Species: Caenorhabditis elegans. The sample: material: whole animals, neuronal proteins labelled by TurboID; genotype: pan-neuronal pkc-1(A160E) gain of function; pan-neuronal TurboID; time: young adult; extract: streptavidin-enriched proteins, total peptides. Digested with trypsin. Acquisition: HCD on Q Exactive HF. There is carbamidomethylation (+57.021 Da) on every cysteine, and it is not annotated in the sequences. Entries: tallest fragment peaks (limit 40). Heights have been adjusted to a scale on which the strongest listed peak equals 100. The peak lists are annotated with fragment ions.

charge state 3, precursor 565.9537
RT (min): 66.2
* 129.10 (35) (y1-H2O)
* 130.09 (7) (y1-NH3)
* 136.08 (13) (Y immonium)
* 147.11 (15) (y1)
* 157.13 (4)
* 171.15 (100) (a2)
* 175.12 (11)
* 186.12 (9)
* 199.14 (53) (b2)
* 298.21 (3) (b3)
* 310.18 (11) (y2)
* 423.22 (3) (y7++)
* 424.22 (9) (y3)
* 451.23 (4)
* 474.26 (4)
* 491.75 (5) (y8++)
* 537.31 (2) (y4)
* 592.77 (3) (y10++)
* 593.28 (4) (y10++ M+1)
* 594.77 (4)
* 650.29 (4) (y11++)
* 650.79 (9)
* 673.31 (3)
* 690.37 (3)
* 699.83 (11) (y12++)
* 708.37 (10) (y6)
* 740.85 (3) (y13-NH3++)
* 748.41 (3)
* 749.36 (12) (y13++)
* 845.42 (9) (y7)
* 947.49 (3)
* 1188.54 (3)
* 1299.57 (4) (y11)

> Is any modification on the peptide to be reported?
Negative.

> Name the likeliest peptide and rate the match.
VVVVDSDHHGNINYK
Assignment confidence: 0.99